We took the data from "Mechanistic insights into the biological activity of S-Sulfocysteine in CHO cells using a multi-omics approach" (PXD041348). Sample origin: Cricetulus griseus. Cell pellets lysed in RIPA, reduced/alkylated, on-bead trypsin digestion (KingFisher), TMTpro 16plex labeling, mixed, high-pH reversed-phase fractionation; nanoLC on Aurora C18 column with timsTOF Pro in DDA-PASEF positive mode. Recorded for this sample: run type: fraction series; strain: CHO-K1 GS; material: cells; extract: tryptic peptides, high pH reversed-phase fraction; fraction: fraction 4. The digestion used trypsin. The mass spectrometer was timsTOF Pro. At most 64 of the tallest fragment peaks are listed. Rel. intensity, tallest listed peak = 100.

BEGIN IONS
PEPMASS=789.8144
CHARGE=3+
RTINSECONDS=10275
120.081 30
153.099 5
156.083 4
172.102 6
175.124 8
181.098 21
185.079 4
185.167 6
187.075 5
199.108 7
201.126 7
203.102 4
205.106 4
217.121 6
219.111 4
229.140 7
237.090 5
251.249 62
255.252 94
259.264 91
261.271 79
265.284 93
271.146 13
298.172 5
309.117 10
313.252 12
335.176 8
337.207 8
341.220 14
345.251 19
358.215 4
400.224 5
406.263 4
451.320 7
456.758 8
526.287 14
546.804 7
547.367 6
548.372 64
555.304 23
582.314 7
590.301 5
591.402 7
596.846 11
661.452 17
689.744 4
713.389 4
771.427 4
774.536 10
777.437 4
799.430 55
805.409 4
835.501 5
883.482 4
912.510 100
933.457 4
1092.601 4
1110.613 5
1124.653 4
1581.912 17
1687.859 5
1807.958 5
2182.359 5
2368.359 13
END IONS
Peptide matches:
1) (tmtpro)-SYPFLPTVIDGVLLPK(tmtpro) | 99%
Mods: a TMTpro tag on the N-terminus and a TMTpro tag on K16 | Error: +4.4 ppm | Intensity explained: 30% | Cleavages seen: 8 of 15 | Neutral mass: 2366.421 Da | Order not shown by the fragments: S1-Y2, P3-F4, P6-T7, V8-V12
Peak assignments: 120.081 [imm(F)], 451.320 [y1], 526.287 [internal PTVID], 548.372 [y2], 555.304 [b2], 661.452 [y3], 774.536 [y4], 799.430 [b4], 912.510 [b5], 1092.601 [b7-H2O], 1110.613 [b7]